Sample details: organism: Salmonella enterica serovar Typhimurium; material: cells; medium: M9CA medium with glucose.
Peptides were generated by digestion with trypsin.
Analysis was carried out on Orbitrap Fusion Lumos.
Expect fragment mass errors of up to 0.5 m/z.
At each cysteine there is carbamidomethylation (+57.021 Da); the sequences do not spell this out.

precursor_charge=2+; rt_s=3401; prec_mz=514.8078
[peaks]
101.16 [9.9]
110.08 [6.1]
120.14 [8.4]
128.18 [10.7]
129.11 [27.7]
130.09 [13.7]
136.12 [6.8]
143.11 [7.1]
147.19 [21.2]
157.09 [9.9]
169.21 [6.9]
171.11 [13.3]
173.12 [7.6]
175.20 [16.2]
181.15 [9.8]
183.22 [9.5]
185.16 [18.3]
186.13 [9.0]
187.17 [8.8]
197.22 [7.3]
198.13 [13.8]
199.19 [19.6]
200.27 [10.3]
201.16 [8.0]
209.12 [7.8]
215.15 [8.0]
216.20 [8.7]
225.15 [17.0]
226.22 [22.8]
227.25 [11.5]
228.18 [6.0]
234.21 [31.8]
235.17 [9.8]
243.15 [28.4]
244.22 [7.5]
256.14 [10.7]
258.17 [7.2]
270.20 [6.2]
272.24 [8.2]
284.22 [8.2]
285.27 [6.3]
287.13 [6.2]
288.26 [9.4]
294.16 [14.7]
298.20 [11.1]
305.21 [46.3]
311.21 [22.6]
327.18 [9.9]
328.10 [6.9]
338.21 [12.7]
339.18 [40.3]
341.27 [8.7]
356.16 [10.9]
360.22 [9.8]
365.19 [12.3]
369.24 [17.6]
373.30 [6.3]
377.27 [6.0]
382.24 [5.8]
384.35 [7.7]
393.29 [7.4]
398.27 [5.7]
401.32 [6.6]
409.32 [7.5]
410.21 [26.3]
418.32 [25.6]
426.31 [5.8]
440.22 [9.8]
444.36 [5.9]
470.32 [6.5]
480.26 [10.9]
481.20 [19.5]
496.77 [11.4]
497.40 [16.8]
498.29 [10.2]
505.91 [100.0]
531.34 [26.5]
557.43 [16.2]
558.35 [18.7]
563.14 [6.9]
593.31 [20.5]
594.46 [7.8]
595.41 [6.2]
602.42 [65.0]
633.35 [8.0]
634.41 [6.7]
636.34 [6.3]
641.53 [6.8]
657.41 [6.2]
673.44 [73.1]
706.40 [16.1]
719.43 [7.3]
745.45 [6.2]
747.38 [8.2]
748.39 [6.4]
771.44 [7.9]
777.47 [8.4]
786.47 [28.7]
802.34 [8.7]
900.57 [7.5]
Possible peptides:
  QNLAALIASK | 80%
  QNIAALIASK | 20%
I/L variants: identical fragment masses.
Matched peaks (top candidate): 101.16 = a1, 129.11 = y1-H2O, 147.19 = y1, 215.15 = a2, 216.20 = y2-H2O, 225.15 = b2-H2O, 234.21 = y2, 243.15 = b2, 287.13 = y3-H2O, 305.21 = y3, 338.21 = b3-H2O, 339.18 = b3-NH3, 356.16 = b3, 401.32 = y4-NH3, 409.32 = b4-H2O, 410.21 = b4-NH3, 418.32 = y4, 470.32 = a5, 480.26 = b5-H2O, 505.91 = precursor-H2O++, 531.34 = y5, 593.31 = b6-H2O, 602.42 = y6, 673.44 = y7, 706.40 = b7-H2O, 777.47 = b8-H2O, 786.47 = y8, 900.57 = y9